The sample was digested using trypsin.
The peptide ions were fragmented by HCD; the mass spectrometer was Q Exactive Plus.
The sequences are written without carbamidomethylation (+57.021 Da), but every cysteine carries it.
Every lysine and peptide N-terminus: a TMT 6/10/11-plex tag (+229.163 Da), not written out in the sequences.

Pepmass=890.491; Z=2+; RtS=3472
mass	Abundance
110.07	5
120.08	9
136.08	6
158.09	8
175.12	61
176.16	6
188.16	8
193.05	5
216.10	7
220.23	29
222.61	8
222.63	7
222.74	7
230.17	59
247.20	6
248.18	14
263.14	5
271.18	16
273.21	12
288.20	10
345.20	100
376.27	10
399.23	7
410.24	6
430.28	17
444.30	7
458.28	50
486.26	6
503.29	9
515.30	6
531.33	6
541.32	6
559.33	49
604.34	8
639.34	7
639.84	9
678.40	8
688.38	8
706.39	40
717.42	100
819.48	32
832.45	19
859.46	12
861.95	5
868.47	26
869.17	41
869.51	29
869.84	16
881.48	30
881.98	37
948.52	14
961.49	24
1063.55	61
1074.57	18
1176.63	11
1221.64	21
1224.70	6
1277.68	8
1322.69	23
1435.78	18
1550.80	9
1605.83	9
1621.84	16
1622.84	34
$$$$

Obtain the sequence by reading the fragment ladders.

Since the precursor at m/z 890.491 has charge 2+, its neutral mass is 1778.967 Da.

y series from the C-terminal end, starting value H2O + H+ (19.018):
y1 175.12: +156.10 = R
y2 288.20: +113.08 = L/I
y4 503.29: +215.09 = possibly N + T, or Q + S (order not shown)
y5 604.34: +101.05 = T
y6 717.42: +113.08 = L/I
y7 832.45: +115.03 = D
y8 961.49: +129.04 = E
y9 1074.57: +113.08 = L/I
y10 1221.64: +147.07 = F
y11 1322.69: +101.05 = T
y12 1435.78: +113.09 = L/I
From the last y ion to the whole peptide (MH+): 344.19 = D with the terminal +229.16

b series, reading in from the N-terminus, initial value a proton (1.007):
b1 345.20: +344.19 = D with the terminal +229.16
b2 458.28: +113.08 = L/I
b3 559.33: +101.05 = T
b4 706.39: +147.06 = F
b5 819.48: +113.09 = L/I
b6 948.52: +129.04 = E
b7 1063.55: +115.03 = D
b8 1176.63: +113.08 = L/I
b9 1277.68: +101.05 = T

Together the steps give DLTFLEDLT<215.09>LR, with each open stretch written as its mass. Mass does not tell L from I, so L stands for either.

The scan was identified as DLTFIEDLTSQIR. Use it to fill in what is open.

215.09: SQ, 215.091 by calculation
Its calculated mass is 1778.962 Da, and the precursor gives 1778.967.

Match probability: 0.99
Peak labels:
175.12	y1 +R
288.20	y2 +I
503.29	y4 +SQ
604.34	y5 +T
717.42	y6 +L
832.45	y7 +D
961.49	y8 +E
1074.57	y9 +I
1221.64	y10 +F
1322.69	y11 +T
1435.78	y12 +L
345.20	b1 +D
458.28	b2 +L
559.33	b3 +T
706.39	b4 +F
819.48	b5 +I
948.52	b6 +E
1063.55	b7 +D
1176.63	b8 +L
1277.68	b9 +T
158.09	y1-NH3
271.18	y2-NH3
399.23	y3-NH3
486.26	y4-NH3
541.32	b3-H2O
688.38	b4-H2O
430.28	a2
531.33	a3
678.40	a4
881.48	p-H2O^2+
216.10	int. SQ
120.08	immonium F
230.17	tag ion
881.98	p-H2O^2+ isotope